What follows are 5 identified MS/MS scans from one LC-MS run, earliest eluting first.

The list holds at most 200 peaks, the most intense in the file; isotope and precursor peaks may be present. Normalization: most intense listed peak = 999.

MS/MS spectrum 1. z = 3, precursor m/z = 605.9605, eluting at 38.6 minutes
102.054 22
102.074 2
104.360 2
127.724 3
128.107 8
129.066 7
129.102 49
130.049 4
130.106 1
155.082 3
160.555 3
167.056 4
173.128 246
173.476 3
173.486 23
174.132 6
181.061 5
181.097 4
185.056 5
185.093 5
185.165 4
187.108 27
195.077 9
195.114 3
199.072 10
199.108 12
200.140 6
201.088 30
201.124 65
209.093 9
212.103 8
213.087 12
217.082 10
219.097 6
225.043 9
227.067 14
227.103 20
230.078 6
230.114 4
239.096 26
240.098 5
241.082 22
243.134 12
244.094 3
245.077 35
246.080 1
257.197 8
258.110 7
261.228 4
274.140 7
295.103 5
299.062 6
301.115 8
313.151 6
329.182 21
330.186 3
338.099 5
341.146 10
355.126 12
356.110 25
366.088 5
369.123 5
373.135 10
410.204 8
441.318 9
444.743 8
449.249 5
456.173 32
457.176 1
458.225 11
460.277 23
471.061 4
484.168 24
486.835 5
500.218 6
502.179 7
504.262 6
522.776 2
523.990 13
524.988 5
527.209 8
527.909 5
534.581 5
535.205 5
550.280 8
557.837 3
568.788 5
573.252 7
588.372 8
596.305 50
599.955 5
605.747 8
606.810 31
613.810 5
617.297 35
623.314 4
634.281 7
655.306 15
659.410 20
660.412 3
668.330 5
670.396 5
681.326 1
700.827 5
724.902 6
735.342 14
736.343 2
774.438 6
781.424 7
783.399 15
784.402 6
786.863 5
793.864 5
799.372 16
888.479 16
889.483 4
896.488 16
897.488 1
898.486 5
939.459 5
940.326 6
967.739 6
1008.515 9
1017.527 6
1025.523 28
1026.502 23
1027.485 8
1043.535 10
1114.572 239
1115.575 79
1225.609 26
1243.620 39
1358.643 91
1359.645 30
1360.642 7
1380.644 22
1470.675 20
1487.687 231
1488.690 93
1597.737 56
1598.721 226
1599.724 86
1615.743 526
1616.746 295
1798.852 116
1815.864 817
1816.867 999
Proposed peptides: {"SLQEDEPENDAKKIEA": "very strong"}
Formula: C75H122N20O32
Precursor error: +3.4 ppm
From protein: Complex I assembly factor TIMMDC1, mitochondrial (TIMMDC1, Q9NPL8)
Residues: 253-268
Identified fragments:
m/z 102.054: immonium E
m/z 173.128: a2+
m/z 174.132: a2+ M+1
m/z 199.108: internal EP-CO
m/z 200.140: internal AK
m/z 201.088: y2-H2O+
m/z 201.124: b2+
m/z 209.093: internal EP-H2O
m/z 217.082: internal ED-CO
m/z 219.097: y2+
m/z 227.067: internal ED-H2O
m/z 227.103: internal EP
m/z 230.078: internal ND
m/z 230.114: internal QE-CO
m/z 240.098: internal QE-H2O
m/z 243.134: internal IE
m/z 244.094: internal EN
m/z 245.077: internal ED
m/z 246.080: internal ED M+1
m/z 257.197: internal KK
m/z 258.110: internal QE
m/z 301.115: internal NDA
m/z 329.182: b3+
m/z 330.186: b3+ M+1
m/z 341.146: internal PEN
m/z 355.126: internal QED-H2O
m/z 373.135: internal QED
m/z 441.318: internal AKKI
m/z 444.743: y8++
m/z 456.173: internal PEND
m/z 457.176: internal PEND M+1
m/z 458.225: b4+
m/z 460.277: y4+
m/z 502.179: internal QEDE
m/z 527.209: internal PENDA
m/z 573.252: b5+
m/z 588.372: y5+
m/z 599.955: prec-H2O+++
m/z 655.306: internal PENDAK
m/z 659.410: y6+
m/z 660.412: y6+ M+1
m/z 735.342: y13-H2O++
m/z 774.438: y7+
m/z 799.372: y14-H2O++
m/z 888.479: y8+
m/z 889.483: y8+ M+1
m/z 1017.527: y9+
m/z 1114.572: y10+
m/z 1115.575: y10+ M+1
m/z 1225.609: y11-H2O+
m/z 1243.620: y11+
m/z 1358.643: y12+
m/z 1359.645: y12+ M+1
m/z 1360.642: y12+ M+2
m/z 1487.687: y13+
m/z 1488.690: y13+ M+1
m/z 1597.737: y14-H2O+
m/z 1598.721: y14-NH3+
m/z 1599.724: y14-NH3+ M+1
m/z 1615.743: y14+
m/z 1616.746: y14+ M+1
m/z 1815.864: prec+
m/z 1816.867: prec+ M+1

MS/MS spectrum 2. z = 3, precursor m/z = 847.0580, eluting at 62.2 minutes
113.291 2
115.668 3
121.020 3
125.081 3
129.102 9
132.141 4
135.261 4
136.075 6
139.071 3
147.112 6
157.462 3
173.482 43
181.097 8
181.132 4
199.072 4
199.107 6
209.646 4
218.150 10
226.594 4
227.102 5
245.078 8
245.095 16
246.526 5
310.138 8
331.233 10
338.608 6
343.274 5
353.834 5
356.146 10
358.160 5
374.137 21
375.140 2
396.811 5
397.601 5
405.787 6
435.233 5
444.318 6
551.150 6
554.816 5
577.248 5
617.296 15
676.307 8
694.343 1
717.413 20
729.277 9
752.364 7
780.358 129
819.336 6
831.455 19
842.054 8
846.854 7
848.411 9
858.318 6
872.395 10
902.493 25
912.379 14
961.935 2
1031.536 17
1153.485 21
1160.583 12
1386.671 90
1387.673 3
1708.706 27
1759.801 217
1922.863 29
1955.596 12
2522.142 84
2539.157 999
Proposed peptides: {"KMDELYPM[+15.9949]EPEEEANGSEILAK": "strong"}
Formula: C108H171N25O41S2
Precursor error: +0.6 ppm
From protein: Proenkephalin-A (PENK, P01210)
Residues: 113-134
Identified fragments:
m/z 129.102: y1-H2O+
m/z 136.075: immonium Y
m/z 147.112: y1+
m/z 218.150: y2+
m/z 331.233: y3+
m/z 356.146: internal EPE
m/z 358.160: internal DEL
m/z 374.137: internal PM[+15.9949]E
m/z 375.140: internal PM[+15.9949]E M+1
m/z 444.318: y4+
m/z 577.248: b9++
m/z 617.296: b5+
m/z 717.413: y7+
m/z 729.277: internal PM[+15.9949]EPEE
m/z 752.364: a6+
m/z 780.358: b6+
m/z 819.336: b13++
m/z 831.455: y8+
m/z 902.493: y9+
m/z 961.935: y17++
m/z 1031.536: y10+
m/z 1153.485: b9+
m/z 1160.583: y11+
m/z 1386.671: y13+
m/z 1387.673: y13+ M+1
m/z 1708.706: b14+
m/z 1759.801: y16+
m/z 1922.863: y17+
m/z 2539.157: prec+

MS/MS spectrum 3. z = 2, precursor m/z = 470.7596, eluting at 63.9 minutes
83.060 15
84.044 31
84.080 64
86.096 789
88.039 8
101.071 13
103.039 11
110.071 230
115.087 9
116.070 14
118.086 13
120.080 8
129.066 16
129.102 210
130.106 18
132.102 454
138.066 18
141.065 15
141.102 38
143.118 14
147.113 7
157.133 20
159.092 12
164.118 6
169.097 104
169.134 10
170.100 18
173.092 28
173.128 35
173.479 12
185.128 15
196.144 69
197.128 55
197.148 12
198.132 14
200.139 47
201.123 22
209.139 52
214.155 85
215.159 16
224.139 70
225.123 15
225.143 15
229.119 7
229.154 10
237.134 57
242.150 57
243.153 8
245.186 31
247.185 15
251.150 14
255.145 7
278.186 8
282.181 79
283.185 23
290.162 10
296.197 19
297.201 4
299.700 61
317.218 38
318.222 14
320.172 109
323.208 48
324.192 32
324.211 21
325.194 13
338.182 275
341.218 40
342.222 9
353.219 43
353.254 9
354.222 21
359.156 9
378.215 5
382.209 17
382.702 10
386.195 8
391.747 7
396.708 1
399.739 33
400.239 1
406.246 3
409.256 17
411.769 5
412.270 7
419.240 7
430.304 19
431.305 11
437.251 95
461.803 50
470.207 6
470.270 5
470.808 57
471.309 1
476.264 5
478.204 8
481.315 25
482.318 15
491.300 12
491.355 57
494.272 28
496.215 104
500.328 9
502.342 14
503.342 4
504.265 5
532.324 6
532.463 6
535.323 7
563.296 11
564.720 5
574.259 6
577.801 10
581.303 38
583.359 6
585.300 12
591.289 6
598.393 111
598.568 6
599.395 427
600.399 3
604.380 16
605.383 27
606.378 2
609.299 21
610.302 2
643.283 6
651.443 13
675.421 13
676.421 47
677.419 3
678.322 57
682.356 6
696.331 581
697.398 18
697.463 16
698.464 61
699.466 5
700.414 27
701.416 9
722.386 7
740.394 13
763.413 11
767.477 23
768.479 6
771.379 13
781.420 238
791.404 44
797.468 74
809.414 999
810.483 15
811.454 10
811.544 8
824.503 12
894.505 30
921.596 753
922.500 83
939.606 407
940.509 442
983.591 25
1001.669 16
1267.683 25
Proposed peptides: {"SLHVGSDLL": "very strong"}
Formula: C41H69N11O14
Precursor error: +2.2 ppm
From protein: Plexin-B2 (PLXNB2, O15031)
Residues: 699-707
Identified fragments:
m/z 86.096: immonium L/I
m/z 88.039: immonium D
m/z 110.071: immonium H
m/z 132.102: y1+
m/z 173.128: a2+
m/z 201.123: b2+
m/z 209.139: internal HV-CO
m/z 229.119: internal DL
m/z 237.134: internal HV
m/z 245.186: y2+
m/z 251.150: internal LH
m/z 320.172: b3-H2O+
m/z 338.182: b3+
m/z 359.156: internal VGSD
m/z 409.256: a4+
m/z 419.240: b4-H2O+
m/z 437.251: b4+
m/z 476.264: b5-H2O+
m/z 494.272: b5+
m/z 504.265: y5+
m/z 563.296: b6-H2O+
m/z 581.303: b6+
m/z 678.322: b7-H2O+
m/z 696.331: b7+
m/z 722.386: y7-H2O+
m/z 740.394: y7+
m/z 781.420: a8+
m/z 791.404: b8-H2O+
m/z 809.414: b8+
m/z 940.509: prec+
Looks chimeric with: QLVPALAKV, 2+, precursor 469.81. Ions: y1+ 118.086, b2+ 242.150, y3+ 317.218, b3+ 341.218, y4+ 430.304, y6+ 598.393, y7+ 697.463

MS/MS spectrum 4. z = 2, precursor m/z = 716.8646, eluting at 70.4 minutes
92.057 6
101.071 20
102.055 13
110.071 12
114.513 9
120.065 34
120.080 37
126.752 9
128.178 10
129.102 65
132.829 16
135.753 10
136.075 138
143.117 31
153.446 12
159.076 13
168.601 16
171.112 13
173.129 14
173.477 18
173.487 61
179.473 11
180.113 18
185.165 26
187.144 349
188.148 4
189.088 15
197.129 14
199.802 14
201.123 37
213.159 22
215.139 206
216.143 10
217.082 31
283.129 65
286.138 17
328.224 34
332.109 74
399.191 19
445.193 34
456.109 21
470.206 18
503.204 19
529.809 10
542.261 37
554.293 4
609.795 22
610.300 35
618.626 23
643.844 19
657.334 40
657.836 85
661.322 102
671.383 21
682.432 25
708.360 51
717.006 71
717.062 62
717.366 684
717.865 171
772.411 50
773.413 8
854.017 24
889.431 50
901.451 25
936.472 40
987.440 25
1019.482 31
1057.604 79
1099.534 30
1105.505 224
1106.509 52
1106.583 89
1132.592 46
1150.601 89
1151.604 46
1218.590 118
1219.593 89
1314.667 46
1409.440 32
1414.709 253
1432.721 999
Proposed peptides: {"TLISEDIKSYYT": "very strong"}
Formula: C65H101N13O23
Precursor error: +0.9 ppm
From protein: Tyrosine-protein phosphatase non-receptor type 1 (PTPN1, P18031)
Residues: 143-154
Identified fragments:
m/z 102.055: y1-H2O+
m/z 120.065: y1+
m/z 136.075: immonium Y
m/z 173.129: internal IS-CO
m/z 187.144: a2+
m/z 188.148: a2+ M+1
m/z 189.088: internal SE-CO
m/z 197.129: b2-H2O+
m/z 201.123: internal IS
m/z 215.139: b2+
m/z 216.143: b2+ M+1
m/z 217.082: internal SE
m/z 283.129: y2+
m/z 328.224: b3+
m/z 332.109: internal SED
m/z 445.193: internal ISED
m/z 542.261: internal KSYY
m/z 609.795: y10++
m/z 657.334: b11++
m/z 661.322: y5+
m/z 708.360: prec-NH3++
m/z 772.411: b7+
m/z 773.413: b7+ M+1
m/z 889.431: y7+
m/z 1105.505: y9+
m/z 1106.509: y9+ M+1
m/z 1132.592: b10-H2O+
m/z 1150.601: b10+
m/z 1151.604: b10+ M+1
m/z 1218.590: y10+
m/z 1219.593: y10+ M+1
m/z 1432.721: prec+

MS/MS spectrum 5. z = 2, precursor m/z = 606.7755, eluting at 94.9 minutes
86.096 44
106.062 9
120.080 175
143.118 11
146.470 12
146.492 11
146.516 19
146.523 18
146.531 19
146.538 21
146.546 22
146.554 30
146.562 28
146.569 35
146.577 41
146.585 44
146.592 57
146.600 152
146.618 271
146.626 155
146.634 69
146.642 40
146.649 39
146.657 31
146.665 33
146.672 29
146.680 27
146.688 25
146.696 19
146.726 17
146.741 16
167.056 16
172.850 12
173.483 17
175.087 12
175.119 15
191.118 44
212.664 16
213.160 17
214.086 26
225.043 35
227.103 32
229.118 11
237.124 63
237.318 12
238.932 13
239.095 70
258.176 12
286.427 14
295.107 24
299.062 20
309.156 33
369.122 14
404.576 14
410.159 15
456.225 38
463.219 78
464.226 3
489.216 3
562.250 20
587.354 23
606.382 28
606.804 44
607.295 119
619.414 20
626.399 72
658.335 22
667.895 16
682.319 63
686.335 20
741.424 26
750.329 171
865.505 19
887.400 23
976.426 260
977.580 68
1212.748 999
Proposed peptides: {"FM[+15.9949]PPNFPEFA": "strong"}
Formula: C59H77N11O15S
Precursor error: +3.6 ppm
From protein: Microtubule-actin cross-linking factor 1, isoforms 6/7 (MACF1, O94854)
Residues: 136-145
Identified fragments:
m/z 120.080: immonium F
m/z 237.124: y2+
m/z 463.219: y4+
m/z 464.226: y4+ M+1
m/z 489.216: b4+
m/z 686.335: b6-CH4SO+
m/z 750.329: b6+
m/z 976.426: b8+

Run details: Source species: Homo sapiens. Sample conditions: run type: fraction series; strain: SK-N-MC expressing HLA-A*02:01; material: cells; health: Ewing sarcoma; treatment: untreated; extract: HLA class I peptides (bb7.2 immunoprecipitation); fraction: 3. Digestion: none; peptides measured without protease treatment. Analysis was carried out on Orbitrap Fusion.